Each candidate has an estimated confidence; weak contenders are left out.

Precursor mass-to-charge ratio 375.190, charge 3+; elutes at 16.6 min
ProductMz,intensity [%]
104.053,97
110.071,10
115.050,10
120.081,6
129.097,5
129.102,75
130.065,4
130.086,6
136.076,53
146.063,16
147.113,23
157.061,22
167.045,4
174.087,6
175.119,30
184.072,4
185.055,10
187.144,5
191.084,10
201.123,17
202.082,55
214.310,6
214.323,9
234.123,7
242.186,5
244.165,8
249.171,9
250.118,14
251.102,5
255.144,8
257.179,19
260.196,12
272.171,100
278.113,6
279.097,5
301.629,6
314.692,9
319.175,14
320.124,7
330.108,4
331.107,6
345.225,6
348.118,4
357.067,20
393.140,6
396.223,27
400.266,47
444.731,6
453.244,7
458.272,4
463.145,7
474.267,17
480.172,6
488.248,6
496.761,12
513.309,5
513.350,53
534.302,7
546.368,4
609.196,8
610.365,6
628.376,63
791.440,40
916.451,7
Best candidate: MSNYDIKPR
Confidence in the match: near certain
Modifications: none
Bonds covered: 8 of 8
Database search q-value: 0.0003
Stretches of unproven order: none
Fragment annotation:
m/z 272.17: y2
m/z 104.05: M immonium
m/z 628.38: y5
m/z 202.08: internal SN
m/z 136.08: Y immonium
m/z 513.35: y4
m/z 400.27: y3
m/z 791.44: y6
m/z 175.12: y1
m/z 396.22: y6++
m/z 257.18: y4++
m/z 250.12: internal NY-CO
m/z 496.76: y8++
m/z 191.08: a2
m/z 314.69: y5++
m/z 255.14: y2-NH3
m/z 453.24: y7++
m/z 278.11: internal NY
m/z 610.37: y5-H2O
m/z 174.09: internal SN-CO
m/z 488.25: y8-NH3++
m/z 393.14: internal NYD
m/z 480.17: internal SNYD
m/z 444.73: y7-NH3++
m/z 242.19: internal IK
m/z 279.10: internal YD
m/z 251.10: internal YD-CO
m/z 184.07: internal SN-H2O

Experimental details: The sample was prepared from Xenopus laevis. Sample details: material: calvaria bone (frontoparietal); time: stage NF60 (metamorphic tadpole). enzyme=trypsin. Mass spectrometer Q Exactive HF-X, fragmentation HCD.